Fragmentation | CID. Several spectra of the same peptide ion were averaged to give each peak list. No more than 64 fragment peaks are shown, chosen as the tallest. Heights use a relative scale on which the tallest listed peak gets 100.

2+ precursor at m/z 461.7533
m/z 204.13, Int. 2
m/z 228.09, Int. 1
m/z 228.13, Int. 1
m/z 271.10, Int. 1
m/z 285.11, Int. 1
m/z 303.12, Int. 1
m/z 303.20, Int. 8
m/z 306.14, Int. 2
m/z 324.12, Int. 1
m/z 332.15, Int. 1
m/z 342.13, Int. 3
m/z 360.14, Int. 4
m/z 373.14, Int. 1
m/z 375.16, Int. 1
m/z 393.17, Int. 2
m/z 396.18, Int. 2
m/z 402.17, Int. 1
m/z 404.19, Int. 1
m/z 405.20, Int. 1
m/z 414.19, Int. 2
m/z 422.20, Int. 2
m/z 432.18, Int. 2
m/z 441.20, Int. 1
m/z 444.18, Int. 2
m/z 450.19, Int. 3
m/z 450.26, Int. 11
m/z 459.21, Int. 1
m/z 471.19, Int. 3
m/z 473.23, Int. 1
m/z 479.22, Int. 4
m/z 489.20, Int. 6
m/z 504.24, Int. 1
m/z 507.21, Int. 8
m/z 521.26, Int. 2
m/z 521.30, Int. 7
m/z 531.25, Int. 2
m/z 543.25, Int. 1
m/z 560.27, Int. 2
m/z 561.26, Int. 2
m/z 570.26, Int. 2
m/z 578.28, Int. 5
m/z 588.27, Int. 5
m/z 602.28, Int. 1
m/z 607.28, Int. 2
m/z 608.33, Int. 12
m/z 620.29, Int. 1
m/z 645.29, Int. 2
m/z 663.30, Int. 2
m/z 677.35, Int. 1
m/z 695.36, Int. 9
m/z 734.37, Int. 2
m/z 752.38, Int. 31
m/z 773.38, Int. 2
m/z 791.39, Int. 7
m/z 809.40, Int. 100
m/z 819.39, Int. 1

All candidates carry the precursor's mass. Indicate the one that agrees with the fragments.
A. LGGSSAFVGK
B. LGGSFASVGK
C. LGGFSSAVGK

Answer: A (LGGSSAFVGK). How many b and y ions match? 12 for A, 9 for B and 8 for C.

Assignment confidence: 0.99
Peak labels: 204.13 y2, 303.20 y3, 450.26 y4, 521.30 y5, 608.33 y6, 695.36 y7, 752.38 y8, 809.40 y9, 405.20 y9++, 228.13 b3, 473.23 b6, 620.29 b7, 677.35 y7-H2O, 734.37 y8-H2O, 791.39 y9-H2O, 602.28 b7-H2O, 303.12 int. GSSA, 306.14 int. SAF, 393.17 int. SSAF